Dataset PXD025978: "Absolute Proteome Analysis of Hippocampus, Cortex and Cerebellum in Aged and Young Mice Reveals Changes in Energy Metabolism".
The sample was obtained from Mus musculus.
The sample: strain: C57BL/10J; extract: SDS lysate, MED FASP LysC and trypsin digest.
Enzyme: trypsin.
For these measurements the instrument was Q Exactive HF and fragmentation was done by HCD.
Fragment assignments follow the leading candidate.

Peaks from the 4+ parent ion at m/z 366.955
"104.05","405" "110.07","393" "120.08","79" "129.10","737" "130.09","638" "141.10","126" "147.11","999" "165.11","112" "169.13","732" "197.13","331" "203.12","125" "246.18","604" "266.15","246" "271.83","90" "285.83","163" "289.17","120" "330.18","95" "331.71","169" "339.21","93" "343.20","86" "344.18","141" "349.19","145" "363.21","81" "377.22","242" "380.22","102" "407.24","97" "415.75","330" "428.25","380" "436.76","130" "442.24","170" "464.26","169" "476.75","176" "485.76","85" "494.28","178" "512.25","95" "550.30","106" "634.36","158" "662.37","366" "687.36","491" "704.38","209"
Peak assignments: 147.11 is y1; 246.18 is y2; 377.22 is y3; 704.38 is b6; 129.10 is y1-H2O; 130.09 is y1-NH3; 550.30 is b5-NH3; 687.36 is b6-NH3; 344.18 is b6-NH3^2; 442.24 is b8-NH3^2; 485.76 is b9-NH3^2; 169.13 is int. PV-CO; 197.13 is int. PV; 494.28 is int. SRIH; 104.05 is imm M; 110.07 is imm H
Putative IDs: {"N[Ammonia-loss]LSRIHPVSTMVK": "35%"}
Observed mass: 1463.791 Da